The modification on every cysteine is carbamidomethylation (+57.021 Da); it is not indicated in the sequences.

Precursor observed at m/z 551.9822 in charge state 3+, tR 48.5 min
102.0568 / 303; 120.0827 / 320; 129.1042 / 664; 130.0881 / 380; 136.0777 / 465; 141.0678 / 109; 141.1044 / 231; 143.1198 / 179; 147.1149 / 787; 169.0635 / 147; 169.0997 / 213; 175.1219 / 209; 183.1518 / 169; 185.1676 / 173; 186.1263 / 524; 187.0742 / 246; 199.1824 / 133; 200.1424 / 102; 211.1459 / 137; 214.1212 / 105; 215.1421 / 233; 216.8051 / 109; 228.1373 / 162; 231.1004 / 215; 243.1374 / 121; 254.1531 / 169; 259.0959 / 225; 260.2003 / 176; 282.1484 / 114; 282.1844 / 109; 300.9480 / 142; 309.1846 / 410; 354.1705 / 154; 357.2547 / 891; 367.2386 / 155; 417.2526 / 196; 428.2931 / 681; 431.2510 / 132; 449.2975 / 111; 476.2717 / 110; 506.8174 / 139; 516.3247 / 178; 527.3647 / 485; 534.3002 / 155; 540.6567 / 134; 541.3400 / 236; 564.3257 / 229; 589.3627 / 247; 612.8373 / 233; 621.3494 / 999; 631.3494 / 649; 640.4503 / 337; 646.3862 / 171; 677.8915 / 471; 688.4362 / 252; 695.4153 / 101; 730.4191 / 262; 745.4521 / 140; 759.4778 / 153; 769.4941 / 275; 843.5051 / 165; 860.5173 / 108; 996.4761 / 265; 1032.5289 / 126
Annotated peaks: 147.11 (y1), 260.20 (y2), 357.25 (y3), 428.29 (y4), 527.36 (y5), 640.45 (y6), 769.49 (y7), 449.30 (y8 2+), 506.82 (y9 2+), 564.33 (y10 2+), 621.35 (y11 2+), 677.89 (y12 2+), 187.07 (b2), 129.10 (y1-H2O), 130.09 (y1-NH3), 612.84 (y11-NH3 2+), 169.06 (b2-H2O), 282.15 (b3-H2O), 996.48 (b9-H2O), 102.06 (a1), 141.10 (AP-CO internal), 169.10 (AP internal), 183.15 (PI-CO internal), 200.14 (LN-CO internal), 211.15 (PI internal), 215.14 (EL-CO internal), 228.14 (LN internal), 243.14 (EL internal), 282.18 (API internal)
Ranked matches: {"EGLLNDDKELVAPIK": "confident, 99%"}
Modified residues: none | Formula: C73H124N18O25 | Calculated mass: 1652.8985 Da | Precursor mass error: +15.9 ppm | Share of listed intensity explained: 56% | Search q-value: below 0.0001 | Protein: serine-type D-Ala-D-Ala carboxypeptidase (CKN69_02330, A0A2R8A463) | Position in protein: 370-384 | Taxon: Carnobacterium divergens | Measured neutral mass: 1652.925 Da | Order not fixed by the main ion series: E1-G2

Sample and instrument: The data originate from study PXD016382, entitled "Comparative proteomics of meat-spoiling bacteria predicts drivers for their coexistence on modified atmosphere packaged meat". Conditions of this sample: material: bacterial cells; medium: meat simulation medium; time: exponential growth phase. Protease for the digest: trypsin. Spectra were recorded on Q Exactive HF-X using HCD fragmentation.